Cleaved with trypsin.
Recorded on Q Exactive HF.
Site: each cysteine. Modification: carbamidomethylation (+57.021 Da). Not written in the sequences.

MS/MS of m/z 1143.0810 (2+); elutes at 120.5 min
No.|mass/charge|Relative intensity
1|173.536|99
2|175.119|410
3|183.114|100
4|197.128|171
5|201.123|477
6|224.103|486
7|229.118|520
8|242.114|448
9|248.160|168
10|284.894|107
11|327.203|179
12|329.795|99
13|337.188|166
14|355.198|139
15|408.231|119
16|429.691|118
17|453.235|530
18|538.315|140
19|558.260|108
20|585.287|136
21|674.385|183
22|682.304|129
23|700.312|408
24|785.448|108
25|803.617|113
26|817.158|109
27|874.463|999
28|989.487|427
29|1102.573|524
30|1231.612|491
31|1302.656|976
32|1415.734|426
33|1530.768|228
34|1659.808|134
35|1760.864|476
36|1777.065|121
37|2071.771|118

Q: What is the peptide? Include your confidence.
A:
1) AVPGSITEDIAEIDAELSALDR (98%)

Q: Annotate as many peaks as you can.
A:
874.46 y8
1302.66 y12
1102.57 y10
229.12 internal-DI
1231.61 y11
224.10 internal-PGS-H2O
201.12 internal-SI
1760.86 y16
242.11 internal-PGS
989.49 y9
1415.73 y13
175.12 y1
1530.77 y14
674.39 y6
197.13 internal-VP
355.20 internal-PGSI
585.29 internal-PGSITE
1659.81 y15
183.11 internal-SI-H2O

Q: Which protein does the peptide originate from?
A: Conserved oligomeric Golgi complex subunit 8 (COG8, Q04632), residues 44 to 65.

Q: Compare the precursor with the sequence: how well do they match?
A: The error is +1.8 ppm, given a calculated m/z of 1143.0790.